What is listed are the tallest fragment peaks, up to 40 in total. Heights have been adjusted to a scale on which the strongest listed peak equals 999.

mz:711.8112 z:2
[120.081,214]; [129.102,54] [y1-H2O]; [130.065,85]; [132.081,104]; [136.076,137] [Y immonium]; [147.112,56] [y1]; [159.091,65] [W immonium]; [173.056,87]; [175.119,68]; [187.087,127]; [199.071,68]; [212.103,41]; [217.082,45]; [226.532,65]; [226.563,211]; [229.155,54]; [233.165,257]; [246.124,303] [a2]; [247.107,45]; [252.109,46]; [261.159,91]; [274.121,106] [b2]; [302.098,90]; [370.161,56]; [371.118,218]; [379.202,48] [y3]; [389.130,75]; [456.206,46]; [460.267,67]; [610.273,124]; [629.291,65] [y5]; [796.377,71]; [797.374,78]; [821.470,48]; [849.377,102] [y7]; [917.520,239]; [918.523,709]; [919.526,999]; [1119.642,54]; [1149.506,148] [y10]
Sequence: SWGGWGYSYTMK (0.80); else something unlisted (0.20)
Neutral mass: 1421.608 Da

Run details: The sample material stems from Fervidobacterium pennivorans DSM 9078. Sample conditions: strain: DSM 9078; genome: CP003260. Proteolytic enzyme: trypsin. Tandem mass spectra were obtained on Orbitrap Exploris 480.